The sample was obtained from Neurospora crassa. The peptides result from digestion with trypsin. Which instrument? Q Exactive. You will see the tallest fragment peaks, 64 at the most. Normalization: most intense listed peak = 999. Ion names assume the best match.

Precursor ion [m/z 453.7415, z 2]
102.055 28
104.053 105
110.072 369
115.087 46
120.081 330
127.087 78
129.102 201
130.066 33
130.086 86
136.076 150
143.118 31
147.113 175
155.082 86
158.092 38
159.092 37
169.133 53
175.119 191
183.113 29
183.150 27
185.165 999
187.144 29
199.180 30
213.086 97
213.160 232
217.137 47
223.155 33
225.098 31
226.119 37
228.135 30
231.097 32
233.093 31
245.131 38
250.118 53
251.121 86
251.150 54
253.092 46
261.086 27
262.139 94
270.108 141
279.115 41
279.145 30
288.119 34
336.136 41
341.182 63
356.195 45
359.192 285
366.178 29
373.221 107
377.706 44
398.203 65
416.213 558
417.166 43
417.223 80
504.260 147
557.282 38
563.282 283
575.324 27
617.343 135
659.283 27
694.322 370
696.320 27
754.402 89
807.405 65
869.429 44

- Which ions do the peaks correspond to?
  147.113 -> y(1) +K, 262.139 -> y(2) +D, 359.192 -> y(3) +P, 416.213 -> y(4) +G, 563.282 -> y(5) +F, 694.322 -> y(6) +M, 807.405 -> y(7) +I, 213.160 -> b(2) +VI, 129.102 -> y(1)-H2O, 130.086 -> y(1)-NH3, 341.182 -> y(3)-H2O, 398.203 -> y(4)-H2O, 185.165 -> a(2), 127.087 -> int. GP-CO, 155.082 -> int. GP, 213.086 -> int. PD, 217.137 -> int. IM-CO, 245.131 -> int. IM, 251.121 -> int. MF-CO, 270.108 -> int. GPD, 279.115 -> int. MF, 336.136 -> int. MFG, 104.053 -> imm(M), 120.081 -> imm(F)

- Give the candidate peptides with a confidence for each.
  VIMFGPDK
Posterior probability: 99%